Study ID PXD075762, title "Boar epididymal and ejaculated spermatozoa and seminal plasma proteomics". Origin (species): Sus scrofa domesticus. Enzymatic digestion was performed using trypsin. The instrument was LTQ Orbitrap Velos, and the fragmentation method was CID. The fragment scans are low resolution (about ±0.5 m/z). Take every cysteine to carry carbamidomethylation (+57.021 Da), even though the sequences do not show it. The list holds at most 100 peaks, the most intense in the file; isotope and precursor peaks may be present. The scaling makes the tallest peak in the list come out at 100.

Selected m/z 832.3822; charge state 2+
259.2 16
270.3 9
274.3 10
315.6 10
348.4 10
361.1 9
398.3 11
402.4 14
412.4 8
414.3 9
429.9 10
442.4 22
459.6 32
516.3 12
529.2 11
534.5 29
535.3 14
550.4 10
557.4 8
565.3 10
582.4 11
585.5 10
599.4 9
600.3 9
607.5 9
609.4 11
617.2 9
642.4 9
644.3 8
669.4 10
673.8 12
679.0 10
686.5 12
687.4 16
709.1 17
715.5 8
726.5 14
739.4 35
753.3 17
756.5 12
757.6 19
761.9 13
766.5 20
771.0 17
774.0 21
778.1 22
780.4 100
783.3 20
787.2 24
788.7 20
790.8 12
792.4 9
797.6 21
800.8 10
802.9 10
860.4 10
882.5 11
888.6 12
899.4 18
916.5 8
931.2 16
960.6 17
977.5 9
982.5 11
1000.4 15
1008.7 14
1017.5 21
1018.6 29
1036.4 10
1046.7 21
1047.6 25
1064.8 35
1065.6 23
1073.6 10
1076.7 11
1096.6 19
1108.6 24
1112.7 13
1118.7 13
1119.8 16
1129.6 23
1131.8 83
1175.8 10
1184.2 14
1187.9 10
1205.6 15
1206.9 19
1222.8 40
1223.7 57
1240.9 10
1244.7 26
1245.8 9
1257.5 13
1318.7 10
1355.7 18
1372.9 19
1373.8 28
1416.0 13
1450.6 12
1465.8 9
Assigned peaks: 534.5 [y4] | 977.5 [y8] | 1064.8 [y9] | 1222.8 [y11] | 442.4 [b5] | 687.4 [b8] | 916.5 [b10] | 1017.5 [b11] | 1244.7 [b13] | 1372.9 [b14] | 274.3 [y2-H2O] | 402.4 [y3-H2O] | 516.3 [y4-H2O] | 582.4 [b7-H2O] | 669.4 [b8-H2O] | 899.4 [b10-NH3] | 1112.7 [b12-H2O] | 535.3 [y4 M+1] | 1245.8 [b13 M+1]
Putative peptide: AAADLSASDNTLNQWS
Est. probability: 99%
Calculated monoisotopic mass: 1662.7485 Da; Bonds covered: 8 of 15; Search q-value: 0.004; Measured neutral mass: 1662.750 Da; Cleavage: one end was not made by the enzyme; Residues the ladder does not order: A1-L5, S6-A7, D9-N10, W15-S16